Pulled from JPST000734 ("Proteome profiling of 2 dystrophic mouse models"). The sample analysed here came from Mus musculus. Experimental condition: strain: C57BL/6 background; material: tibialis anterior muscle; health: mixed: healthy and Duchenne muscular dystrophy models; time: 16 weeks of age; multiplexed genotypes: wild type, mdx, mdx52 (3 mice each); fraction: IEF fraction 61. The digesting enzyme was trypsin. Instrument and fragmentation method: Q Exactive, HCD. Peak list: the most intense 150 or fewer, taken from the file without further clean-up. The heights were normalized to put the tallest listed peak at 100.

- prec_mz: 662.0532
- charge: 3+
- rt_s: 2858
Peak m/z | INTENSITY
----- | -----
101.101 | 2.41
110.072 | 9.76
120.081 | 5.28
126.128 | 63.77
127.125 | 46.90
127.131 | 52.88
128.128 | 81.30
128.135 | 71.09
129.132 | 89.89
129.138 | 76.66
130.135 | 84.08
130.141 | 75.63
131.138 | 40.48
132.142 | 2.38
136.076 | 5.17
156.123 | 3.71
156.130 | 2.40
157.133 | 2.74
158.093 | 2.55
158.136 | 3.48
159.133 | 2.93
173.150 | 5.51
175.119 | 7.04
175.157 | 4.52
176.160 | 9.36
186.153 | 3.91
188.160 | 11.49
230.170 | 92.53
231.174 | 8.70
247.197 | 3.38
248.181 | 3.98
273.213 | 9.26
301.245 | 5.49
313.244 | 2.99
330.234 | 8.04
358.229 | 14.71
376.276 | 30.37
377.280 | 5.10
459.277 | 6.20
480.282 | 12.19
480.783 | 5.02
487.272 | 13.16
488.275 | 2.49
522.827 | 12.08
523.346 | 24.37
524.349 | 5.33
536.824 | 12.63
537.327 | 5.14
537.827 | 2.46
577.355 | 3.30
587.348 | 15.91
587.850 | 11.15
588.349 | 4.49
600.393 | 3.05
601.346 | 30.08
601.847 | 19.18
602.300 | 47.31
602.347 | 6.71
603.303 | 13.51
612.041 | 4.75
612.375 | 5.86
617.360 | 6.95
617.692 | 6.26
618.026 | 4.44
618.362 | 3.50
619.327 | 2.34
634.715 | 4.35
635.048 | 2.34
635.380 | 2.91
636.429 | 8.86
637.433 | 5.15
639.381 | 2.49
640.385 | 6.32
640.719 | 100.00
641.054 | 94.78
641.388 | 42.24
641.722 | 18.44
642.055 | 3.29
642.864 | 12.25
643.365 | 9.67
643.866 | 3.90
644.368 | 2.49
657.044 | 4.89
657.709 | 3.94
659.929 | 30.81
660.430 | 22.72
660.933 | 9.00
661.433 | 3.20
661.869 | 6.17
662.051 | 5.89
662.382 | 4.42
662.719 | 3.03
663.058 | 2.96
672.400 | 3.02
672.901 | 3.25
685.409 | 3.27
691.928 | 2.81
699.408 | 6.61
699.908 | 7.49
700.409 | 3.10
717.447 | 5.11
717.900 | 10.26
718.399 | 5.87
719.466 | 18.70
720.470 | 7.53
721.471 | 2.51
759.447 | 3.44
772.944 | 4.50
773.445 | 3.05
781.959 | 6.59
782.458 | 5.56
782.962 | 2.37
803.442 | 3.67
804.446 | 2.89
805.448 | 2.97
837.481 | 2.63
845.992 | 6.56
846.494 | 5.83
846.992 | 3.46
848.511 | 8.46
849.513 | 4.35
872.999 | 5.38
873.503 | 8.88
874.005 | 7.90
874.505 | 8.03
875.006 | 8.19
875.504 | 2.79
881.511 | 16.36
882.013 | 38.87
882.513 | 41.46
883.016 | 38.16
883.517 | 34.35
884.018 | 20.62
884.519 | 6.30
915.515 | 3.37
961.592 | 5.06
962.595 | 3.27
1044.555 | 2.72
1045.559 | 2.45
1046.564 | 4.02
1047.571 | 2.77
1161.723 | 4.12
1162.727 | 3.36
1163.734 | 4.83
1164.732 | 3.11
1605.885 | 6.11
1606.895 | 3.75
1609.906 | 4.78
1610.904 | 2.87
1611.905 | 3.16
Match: [+229.1629]-QEDK[+229.1629]LEM[+15.9949]LFK[+229.1629], probability 99%
Modifications: a TMT 6/10/11-plex tag on the N-terminus, a TMT 6/10/11-plex tag on K4, oxidation on M7 and a TMT 6/10/11-plex tag on K10
Error: +2.9 ppm
Bonds covered: 9 of 9
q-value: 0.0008
From protein: SEC24 homolog C, COPII coat complex component (Sec24c, G3X972)
Organism: Mus musculus
Neutral mass: 1983.138 Da
What each peak is: 120.081 (Imm-F) | 126.128 (tag reporter) | 127.125 (tag reporter) | 127.131 (tag reporter) | 128.128 (tag reporter) | 128.135 (tag reporter) | 129.132 (tag reporter) | 129.138 (tag reporter) | 130.135 (tag reporter) | 130.141 (tag reporter) | 131.138 (tag reporter) | 132.142 (tag reporter iso1) | 230.170 (whole tag) | 231.174 (whole tag iso1) | 330.234 (a1) | 358.229 (b1) | 376.276 (y1) | 377.280 (y1 iso1) | 459.277 (a2) | 480.282 (b4++) | 480.783 (b4++ iso1) | 487.272 (b2) | 488.275 (b2 iso1) | 523.346 (y2) | 524.349 (y2 iso1) | 536.824 (b5++) | 537.327 (b5++ iso1) | 537.827 (b5++ iso2) | 600.393 (K[+229.1629]LE internal) | 601.346 (b6++) | 601.847 (b6++ iso1) | 602.300 (b3) | 602.347 (b6++ iso2) | 603.303 (b3 iso1) | 636.429 (y3) | 637.433 (y3 iso1) | 640.719 (precursor-CH4SO+++) | 641.054 (precursor-CH4SO+++ iso1) | 641.388 (precursor-CH4SO+++ iso2) | 641.722 (precursor-CH4SO+++ iso3) | 659.929 (y7-CH4SO++) | 660.430 (y7-CH4SO++ iso1) | 660.933 (y7-CH4SO++ iso2) | 661.433 (y7-CH4SO++ iso3) | 662.051 (precursor+++) | 662.382 (precursor+++ iso1) | 662.719 (precursor+++ iso2) | 663.058 (precursor+++ iso3) | 691.928 (y7++) | 719.466 (y4-CH4SO) | 720.470 (y4-CH4SO iso1) | 721.471 (y4-CH4SO iso2) | 805.448 (y9-NH3++) | 848.511 (y5-CH4SO) | 849.513 (y5-CH4SO iso1) | 961.592 (y6-CH4SO) | 962.595 (y6-CH4SO iso1) | 1609.906 (y9-NH3) | 1610.904 (y9-NH3 iso1) | 1611.905 (y9-NH3 iso2)